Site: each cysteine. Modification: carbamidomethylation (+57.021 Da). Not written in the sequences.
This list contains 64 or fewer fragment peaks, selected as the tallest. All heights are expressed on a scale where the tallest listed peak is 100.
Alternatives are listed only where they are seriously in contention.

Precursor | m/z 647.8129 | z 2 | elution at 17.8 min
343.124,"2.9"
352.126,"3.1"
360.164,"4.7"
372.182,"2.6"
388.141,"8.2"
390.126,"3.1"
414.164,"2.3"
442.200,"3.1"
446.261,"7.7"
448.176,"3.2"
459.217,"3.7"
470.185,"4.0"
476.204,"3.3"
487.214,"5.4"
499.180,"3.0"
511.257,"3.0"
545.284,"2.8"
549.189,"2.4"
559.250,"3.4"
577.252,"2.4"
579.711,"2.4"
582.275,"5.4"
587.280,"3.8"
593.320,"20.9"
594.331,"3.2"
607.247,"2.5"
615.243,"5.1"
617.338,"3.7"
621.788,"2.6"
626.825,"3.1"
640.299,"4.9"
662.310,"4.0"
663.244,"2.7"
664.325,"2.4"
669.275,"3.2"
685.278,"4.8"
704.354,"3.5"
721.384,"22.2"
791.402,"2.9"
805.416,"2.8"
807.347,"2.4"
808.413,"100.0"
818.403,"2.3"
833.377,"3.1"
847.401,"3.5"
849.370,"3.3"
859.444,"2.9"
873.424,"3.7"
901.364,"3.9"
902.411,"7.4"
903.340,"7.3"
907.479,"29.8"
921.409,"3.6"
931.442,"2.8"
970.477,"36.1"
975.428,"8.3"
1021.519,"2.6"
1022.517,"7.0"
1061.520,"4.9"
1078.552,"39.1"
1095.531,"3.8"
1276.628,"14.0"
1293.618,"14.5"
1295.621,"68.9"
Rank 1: SEGNVSQFAEVK, probability 99%
Mods: none
Formula: C55H87N15O21
Precursor error: -6.8 ppm
Matched intensity: 49%
Bond coverage: 7 of 11
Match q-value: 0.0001
From protein: RNA polymerase II degradation factor 1 (PDIGIT_LOCUS13445, A0A9W4UQK3)
Residues: 96-107
Protein's organism: Periconia digitata
Peptide ends: one end was not made by the enzyme
Peaks accounted for:
m/z 388.141: b4
m/z 446.261: y4
m/z 459.217: a5
m/z 470.185: b5-NH3
m/z 487.214: b5
m/z 511.257: y9++
m/z 593.320: y5
m/z 685.278: b7-NH3
m/z 704.354: y6-NH3
m/z 721.384: y6
m/z 791.402: y7-NH3
m/z 808.413: y7
m/z 849.370: b8
m/z 902.411: b9-H2O
m/z 907.479: y8
m/z 1021.519: y9
m/z 1061.520: y10-NH3
m/z 1078.552: y10

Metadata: The sample analysed here came from Periconia digitata. Enzyme: trypsin. For these measurements the instrument was timsTOF Pro.